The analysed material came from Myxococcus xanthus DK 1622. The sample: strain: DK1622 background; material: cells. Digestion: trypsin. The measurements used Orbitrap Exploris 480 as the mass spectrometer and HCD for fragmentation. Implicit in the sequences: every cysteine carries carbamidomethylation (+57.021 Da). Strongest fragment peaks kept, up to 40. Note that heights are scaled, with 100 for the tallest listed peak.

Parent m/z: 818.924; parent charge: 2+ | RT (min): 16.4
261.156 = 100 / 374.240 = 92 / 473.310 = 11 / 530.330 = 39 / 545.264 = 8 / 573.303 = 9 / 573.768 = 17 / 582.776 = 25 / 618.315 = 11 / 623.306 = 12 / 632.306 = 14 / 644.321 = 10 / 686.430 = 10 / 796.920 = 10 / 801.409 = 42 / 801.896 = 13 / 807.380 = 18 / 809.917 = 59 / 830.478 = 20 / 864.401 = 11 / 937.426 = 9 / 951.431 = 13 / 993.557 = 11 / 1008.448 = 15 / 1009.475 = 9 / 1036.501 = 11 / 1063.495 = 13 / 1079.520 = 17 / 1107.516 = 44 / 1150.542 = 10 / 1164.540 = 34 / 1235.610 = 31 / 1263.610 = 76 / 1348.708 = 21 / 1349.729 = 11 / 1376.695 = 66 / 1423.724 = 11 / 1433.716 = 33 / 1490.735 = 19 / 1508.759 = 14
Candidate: GRGGGTGTYGSGVGVLGGK (confidence 99%)
Calculated monoisotopic mass: 1635.8329 Da
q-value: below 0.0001
Source protein: FHA domain/TonB domain protein (MXAN_4867, Q1D2U8)
Protein positions: 508-526
Taxon: Myxococcus xanthus
Order not fixed by the main ion series: G1-R2, G3-T8
Peaks accounted for: 261.156 -> y3, 374.240 -> y4, 1263.610 -> b15, 1376.695 -> b16, 809.917 -> p-H2O(2+), 1107.516 -> b13, 530.330 -> y6, 1164.540 -> b14, 1433.716 -> b17, 1235.610 -> a15, 582.776 -> b14(2+), 1348.708 -> a16, 830.478 -> y10, 1490.735 -> b18, 807.380 -> b9, 1079.520 -> a13, 573.768 -> b14-H2O(2+), 1008.448 -> b12, 632.306 -> b15(2+), 951.431 -> b11, 623.306 -> b15-H2O(2+), 864.401 -> b10, 473.310 -> y5, 1423.724 -> y17, 618.315 -> y14-NH3(2+), 644.321 -> b8, 686.430 -> y8, 545.264 -> b13-H2O(2+)